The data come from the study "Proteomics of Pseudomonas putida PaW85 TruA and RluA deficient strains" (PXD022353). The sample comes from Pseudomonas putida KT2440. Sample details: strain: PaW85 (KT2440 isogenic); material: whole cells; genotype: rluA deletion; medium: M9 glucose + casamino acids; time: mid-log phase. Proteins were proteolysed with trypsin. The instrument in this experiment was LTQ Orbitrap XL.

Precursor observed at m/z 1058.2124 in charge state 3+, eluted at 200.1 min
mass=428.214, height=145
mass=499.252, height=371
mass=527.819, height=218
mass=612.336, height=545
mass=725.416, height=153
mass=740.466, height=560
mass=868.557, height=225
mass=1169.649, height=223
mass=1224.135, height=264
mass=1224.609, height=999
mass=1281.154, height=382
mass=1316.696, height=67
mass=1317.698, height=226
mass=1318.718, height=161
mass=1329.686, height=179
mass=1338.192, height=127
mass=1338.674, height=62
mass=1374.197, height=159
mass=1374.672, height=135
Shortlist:
  AGDIAALIGMKDVTTGDTLC[Carbamidomethyl]N[Deamidated]ADKPIILER (prob. 0.85)
  other (prob. 0.15)
Modifications: carbamidomethylation on C20 and deamidation on N21 | Molecular formula: C135H230N36O47S2 | Monoisotopic mass: 3171.6156 Da | Intensity explained: 77% | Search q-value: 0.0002 | Measured neutral mass: 3171.615 Da
Peak identities:
y22²⁺	1224.61
y6	740.47
b7	612.34
y23²⁺	1281.15
b6	499.25
y7	868.56
y10	1169.65
y9²⁺	527.82
y11	1329.69
b8	725.42
b5	428.21